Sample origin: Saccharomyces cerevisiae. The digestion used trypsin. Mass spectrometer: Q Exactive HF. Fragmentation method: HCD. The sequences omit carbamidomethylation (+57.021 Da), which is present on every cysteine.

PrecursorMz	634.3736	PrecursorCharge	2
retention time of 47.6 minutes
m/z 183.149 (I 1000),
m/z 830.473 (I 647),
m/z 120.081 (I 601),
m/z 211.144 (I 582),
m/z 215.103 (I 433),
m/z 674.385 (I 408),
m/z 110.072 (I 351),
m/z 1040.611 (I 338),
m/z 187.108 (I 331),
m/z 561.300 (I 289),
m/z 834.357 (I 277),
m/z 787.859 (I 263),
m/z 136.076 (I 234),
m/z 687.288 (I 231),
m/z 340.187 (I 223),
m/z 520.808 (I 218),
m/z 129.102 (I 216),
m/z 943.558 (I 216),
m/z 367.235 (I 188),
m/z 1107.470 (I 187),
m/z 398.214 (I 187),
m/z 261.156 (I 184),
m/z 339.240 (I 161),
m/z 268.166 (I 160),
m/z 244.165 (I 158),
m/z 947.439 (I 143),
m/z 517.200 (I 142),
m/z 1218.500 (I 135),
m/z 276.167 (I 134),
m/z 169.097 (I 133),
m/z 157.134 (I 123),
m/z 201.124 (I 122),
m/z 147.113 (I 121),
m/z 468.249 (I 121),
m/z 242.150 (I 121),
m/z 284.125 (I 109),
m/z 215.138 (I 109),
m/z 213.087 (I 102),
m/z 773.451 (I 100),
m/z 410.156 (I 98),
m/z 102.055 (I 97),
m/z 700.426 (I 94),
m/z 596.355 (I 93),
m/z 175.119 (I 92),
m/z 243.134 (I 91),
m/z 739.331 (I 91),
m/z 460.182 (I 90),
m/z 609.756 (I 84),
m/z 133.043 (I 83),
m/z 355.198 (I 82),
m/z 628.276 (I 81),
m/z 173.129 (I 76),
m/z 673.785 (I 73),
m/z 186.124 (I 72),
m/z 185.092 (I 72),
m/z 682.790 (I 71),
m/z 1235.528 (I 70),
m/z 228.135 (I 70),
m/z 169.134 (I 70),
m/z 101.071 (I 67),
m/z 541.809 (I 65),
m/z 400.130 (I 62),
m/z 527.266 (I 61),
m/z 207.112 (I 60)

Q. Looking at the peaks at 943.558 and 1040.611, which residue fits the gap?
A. The residue mass of proline (P) is 97.053, which matches the gap of 97.053.

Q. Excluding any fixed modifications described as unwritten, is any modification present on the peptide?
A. None.

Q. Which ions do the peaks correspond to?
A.
830.473	y8
674.385	y6
1040.611	y10
561.300	y5
520.808	y10^2+
943.558	y9
367.235	PLGV internal
268.166	GIP internal
276.167	y2
773.451	y7
102.055	E immonium
175.119	y1
228.135	b3

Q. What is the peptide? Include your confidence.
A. GGIPLGVIGVETR (high)

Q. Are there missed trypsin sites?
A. Zero.

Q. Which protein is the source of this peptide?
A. Acetyl-CoA carboxylase (ACC1, Q00955), residues 1885 to 1897.

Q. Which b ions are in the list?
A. b3.